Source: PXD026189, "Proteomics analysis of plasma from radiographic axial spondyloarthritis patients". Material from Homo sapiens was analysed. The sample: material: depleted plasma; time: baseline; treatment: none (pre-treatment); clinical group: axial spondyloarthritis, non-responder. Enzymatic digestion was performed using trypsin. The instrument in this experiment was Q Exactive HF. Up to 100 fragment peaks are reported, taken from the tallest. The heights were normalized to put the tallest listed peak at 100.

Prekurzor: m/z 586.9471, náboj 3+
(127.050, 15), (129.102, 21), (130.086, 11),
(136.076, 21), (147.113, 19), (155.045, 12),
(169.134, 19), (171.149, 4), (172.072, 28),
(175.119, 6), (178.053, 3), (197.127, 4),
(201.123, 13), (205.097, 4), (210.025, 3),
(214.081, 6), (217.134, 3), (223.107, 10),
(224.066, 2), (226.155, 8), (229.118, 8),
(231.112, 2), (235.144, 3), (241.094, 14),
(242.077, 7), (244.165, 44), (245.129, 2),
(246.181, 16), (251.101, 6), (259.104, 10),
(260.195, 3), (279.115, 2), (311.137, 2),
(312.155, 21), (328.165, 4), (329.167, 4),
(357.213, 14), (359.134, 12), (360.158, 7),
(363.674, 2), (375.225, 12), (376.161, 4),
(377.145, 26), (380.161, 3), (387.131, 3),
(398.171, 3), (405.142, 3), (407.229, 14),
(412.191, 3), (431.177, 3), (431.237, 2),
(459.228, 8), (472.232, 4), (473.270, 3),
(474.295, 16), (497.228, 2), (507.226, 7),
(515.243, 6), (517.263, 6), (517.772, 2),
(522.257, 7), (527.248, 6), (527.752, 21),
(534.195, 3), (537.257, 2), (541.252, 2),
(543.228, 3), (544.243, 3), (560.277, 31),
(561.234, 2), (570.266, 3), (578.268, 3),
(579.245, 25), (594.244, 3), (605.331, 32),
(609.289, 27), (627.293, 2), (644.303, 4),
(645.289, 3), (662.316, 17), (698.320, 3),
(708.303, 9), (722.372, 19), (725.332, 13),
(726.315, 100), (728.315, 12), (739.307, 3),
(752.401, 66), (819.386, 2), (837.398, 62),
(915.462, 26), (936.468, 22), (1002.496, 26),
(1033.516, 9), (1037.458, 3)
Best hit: KM[+15.9949]TSN[+0.9840]FPVDLSDYPK (95%)
PTMs: oxidation on M2 and deamidation on N5
Formula: C78H119N17O27S
Theoretical neutral mass: 1757.8182 Da
Mass error: +0.7 ppm
Explained intensity: 45%
Protein match: Apolipoprotein B-100 (APOB, P04114)
Taxon: Homo sapiens
Order not fixed by the main ion series: K1-N5
Peak identities: 129.102 -> y1-H2O, 130.086 -> y1-NH3, 136.076 -> imm. Y, 147.113 -> y1, 226.155 -> y2-H2O, 244.165 -> y2, 312.155 -> int PVD, 360.158 -> b3-NH3, 407.229 -> y3, 412.191 -> b7 2+, 431.177 -> int DLSD, 515.243 -> b5-CH4SO, 517.263 -> y9 2+, 522.257 -> y4, 561.234 -> b5-H2O, 579.245 -> b5, 609.289 -> y5, 662.316 -> b6-CH4SO, 698.320 -> a6, 708.303 -> b6-H2O, 722.372 -> y6, 726.315 -> b6, 819.386 -> y7-H2O, 837.398 -> y7, 936.468 -> y8, 1033.516 -> y9, 1037.458 -> b9